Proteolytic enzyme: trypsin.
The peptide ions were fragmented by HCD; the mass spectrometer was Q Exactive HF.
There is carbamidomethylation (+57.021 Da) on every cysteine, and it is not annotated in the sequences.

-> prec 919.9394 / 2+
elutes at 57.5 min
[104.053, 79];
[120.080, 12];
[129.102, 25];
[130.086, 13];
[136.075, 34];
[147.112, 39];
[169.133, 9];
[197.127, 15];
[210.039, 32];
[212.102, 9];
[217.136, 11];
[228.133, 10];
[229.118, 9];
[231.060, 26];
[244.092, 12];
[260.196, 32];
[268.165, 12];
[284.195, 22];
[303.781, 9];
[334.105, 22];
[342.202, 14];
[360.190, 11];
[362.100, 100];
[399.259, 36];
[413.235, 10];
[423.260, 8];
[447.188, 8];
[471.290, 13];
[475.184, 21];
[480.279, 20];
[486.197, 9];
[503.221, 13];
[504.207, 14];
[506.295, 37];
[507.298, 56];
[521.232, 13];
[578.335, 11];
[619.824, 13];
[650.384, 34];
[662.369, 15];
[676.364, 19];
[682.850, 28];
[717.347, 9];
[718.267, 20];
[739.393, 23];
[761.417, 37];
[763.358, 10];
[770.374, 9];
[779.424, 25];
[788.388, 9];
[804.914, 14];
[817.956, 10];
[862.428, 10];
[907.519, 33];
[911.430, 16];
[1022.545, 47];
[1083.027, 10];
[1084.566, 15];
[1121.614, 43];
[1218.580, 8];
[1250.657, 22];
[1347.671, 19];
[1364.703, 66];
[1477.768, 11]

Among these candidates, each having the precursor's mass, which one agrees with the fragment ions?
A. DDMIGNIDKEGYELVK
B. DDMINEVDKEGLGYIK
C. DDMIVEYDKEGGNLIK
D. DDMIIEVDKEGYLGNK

Selected: B, DDMINEVDKEGLGYIK. Matching b and y ions: 10 for A, 19 for B, 11 for C and 10 for D.

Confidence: confident, 99%
Fragment ions: immonium M (104.053); y1-H2O (129.102); y1-NH3 (130.086); immonium Y (136.075); y1 (147.112); int(IN) (228.133); int(EV) (229.118); b2 (231.060); int(NE) (244.092); y2 (260.196); a3 (334.105); b3 (362.100); y3 (423.260); a4 (447.188); b4 (475.184); y4 (480.279); y6 (650.384); y12++ (682.850); b6 (718.267); y13++ (739.393); y7-H2O (761.417); y7 (779.424); y14++ (804.914); y15++ (862.428); y8 (907.519); precursor-NH3++ (911.430); y9 (1022.545); y10 (1121.614); y11 (1250.657); y12-NH3 (1347.671); y12 (1364.703)